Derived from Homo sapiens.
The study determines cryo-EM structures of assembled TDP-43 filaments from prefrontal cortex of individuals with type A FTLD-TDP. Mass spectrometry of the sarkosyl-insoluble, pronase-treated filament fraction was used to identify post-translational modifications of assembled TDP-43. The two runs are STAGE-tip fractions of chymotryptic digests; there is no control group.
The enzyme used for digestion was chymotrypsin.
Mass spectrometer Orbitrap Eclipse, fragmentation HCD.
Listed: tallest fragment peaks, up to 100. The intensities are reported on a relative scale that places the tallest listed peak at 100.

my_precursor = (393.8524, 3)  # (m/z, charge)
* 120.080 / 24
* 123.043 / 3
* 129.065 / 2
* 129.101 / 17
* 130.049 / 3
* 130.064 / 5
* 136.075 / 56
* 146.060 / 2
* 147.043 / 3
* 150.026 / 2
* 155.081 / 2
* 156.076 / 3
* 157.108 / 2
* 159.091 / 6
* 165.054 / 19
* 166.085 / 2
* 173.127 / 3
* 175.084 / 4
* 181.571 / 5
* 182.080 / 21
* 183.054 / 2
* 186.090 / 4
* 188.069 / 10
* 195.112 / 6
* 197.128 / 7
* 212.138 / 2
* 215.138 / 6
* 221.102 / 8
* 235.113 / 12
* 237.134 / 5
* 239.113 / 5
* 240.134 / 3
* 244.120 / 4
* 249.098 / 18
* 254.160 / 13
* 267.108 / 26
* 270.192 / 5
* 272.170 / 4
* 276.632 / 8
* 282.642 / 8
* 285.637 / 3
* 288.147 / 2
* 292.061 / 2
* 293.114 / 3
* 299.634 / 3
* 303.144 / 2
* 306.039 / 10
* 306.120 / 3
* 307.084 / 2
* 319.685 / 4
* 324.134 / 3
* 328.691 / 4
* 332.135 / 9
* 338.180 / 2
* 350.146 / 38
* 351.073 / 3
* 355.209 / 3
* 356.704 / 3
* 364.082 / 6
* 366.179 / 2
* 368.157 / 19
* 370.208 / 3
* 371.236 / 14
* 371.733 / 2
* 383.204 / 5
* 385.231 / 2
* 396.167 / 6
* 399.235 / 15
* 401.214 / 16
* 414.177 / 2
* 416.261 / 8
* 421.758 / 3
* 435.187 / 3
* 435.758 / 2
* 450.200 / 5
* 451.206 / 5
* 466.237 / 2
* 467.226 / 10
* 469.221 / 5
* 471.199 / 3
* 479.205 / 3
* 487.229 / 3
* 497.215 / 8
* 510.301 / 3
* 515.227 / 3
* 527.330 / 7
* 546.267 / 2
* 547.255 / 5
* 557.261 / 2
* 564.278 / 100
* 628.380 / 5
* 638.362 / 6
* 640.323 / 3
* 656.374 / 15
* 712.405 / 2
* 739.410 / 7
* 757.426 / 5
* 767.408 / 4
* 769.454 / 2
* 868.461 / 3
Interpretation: EHTFTPREY
Posterior probability: 0.99
Close rivals: none
Mods: none | Chemical formula: C53H74N14O17 | Calculated mass: 1178.5356 Da | Precursor error: -0.2 ppm | Intensity explained: 49% | Cleavages seen: 6 of 8 | From protein: Nck-associated protein 1 (NCKAP1, Q9Y2A7) | Position in protein: 699-707 | Organism: Homo sapiens | Precursor neutral mass: 1178.535 Da | Residues the ladder does not order: E1-H2, R7-E8
Ions assigned: F immonium = 120.080; Y immonium = 136.075; y1 = 182.080; a2 = 239.113; b2-18 = 249.098; internal PR = 254.160; b2 = 267.108; y4(2+) = 282.642; y2-18 = 293.114; b5-18(2+) = 299.634; b3-18 = 350.146; internal TPR = 355.209; b3 = 368.157; internal PRE = 383.204; y3-17 = 450.200; y3 = 467.226; a4 = 487.229; b4-18 = 497.215; b4 = 515.227; y4-18 = 546.267; y4-17 = 547.255; y4 = 564.278